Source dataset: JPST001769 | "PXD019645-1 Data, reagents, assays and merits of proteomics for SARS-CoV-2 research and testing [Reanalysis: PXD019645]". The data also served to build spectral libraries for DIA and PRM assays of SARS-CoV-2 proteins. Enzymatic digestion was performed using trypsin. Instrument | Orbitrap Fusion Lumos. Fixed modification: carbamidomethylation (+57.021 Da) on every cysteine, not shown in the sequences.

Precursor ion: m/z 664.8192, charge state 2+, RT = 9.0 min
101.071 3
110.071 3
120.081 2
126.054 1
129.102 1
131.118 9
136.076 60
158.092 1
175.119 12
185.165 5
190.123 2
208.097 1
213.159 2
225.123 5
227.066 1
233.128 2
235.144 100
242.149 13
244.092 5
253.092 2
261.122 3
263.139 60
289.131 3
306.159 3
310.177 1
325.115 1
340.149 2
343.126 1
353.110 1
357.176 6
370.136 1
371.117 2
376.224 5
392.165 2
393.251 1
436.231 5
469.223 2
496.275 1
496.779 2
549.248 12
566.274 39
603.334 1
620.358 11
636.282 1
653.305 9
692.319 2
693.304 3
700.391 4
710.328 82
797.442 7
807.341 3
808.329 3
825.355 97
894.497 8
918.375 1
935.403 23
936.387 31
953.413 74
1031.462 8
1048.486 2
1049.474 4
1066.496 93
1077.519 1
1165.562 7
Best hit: YVLQDGSPYMR, 0.99
Molecular formula: C59H89N15O18S; Monoisotopic mass: 1327.6231 Da; Intensity explained: 90%; Bonds covered: 10 of 10; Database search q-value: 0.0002; Precursor neutral mass: 1327.624 Da
Explained peaks: immonium Q = 101.07; immonium Y = 136.08; y1-NH3 = 158.09; y1 = 175.12; int(VL-CO) = 185.17; int(VL) = 213.16; int(PY-CO) = 233.13; a2 = 235.14; int(LQ) = 242.15; int(QD) = 244.09; int(PY) = 261.12; b2 = 263.14; y2-NH3 = 289.13; y2 = 306.16; int(LQD) = 357.18; b3 = 376.22; int(PYM) = 392.17; y3 = 469.22; y4-NH3 = 549.25; y4 = 566.27; y5-NH3 = 636.28; y5 = 653.31; y6-H2O = 692.32; y6-NH3 = 693.30; y6 = 710.33; y7-H2O = 807.34; y7-NH3 = 808.33; y7 = 825.36; y8-H2O = 935.40; y8-NH3 = 936.39; y8 = 953.41; y9-H2O = 1048.49; y9-NH3 = 1049.47; y9 = 1066.50; y10 = 1165.56